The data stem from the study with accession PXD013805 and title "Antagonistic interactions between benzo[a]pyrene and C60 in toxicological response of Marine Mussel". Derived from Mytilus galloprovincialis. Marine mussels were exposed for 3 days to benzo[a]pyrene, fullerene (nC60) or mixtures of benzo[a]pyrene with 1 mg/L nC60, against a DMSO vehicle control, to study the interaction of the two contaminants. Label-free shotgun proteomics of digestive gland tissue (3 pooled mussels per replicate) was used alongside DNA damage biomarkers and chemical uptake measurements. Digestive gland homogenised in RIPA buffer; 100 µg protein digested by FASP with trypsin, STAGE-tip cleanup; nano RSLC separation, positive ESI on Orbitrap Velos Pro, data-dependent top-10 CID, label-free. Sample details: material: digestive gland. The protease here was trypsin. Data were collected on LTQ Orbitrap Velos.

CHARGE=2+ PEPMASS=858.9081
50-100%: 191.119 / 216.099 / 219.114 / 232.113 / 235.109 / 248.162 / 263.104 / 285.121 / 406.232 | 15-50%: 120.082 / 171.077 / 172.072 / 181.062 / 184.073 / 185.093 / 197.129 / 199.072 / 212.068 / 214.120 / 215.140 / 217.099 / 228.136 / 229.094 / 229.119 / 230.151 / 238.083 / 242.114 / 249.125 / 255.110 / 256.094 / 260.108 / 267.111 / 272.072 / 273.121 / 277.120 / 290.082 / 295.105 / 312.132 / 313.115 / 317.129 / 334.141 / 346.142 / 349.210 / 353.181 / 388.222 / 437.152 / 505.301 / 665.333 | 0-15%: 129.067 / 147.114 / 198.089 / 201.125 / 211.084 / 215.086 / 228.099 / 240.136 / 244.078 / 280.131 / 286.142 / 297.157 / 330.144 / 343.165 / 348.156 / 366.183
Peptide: TNGGLDFAFEC[Carbamidomethyl]VGTTK 0.99
Chemical formula: C74H113N19O26S
Explained intensity: 38%
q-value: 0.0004
Observed mass: 1715.802 Da
Assigned peaks:
216.099  b2
248.162  y2
406.232  y4
313.115  b4-NH3
334.141  int(DFA)
229.094  int(NGG)
273.121  b3
199.072  b2-NH3
256.094  b3-NH3
388.222  y4-H2O
230.151  y2-H2O
437.152  int(FEC[Carbamidomethyl])
255.110  b3-H2O
120.082  imm. F
505.301  y5
228.136  int(GGL)
665.333  y6
312.132  b4-H2O
349.210  y3
317.129  int(C[Carbamidomethyl]VG)
198.089  b2-H2O
343.165  int(GGLD)
330.144  b4
286.142  int(GLD)
348.156  int(AFE)
147.114  y1
366.183  int(FAF)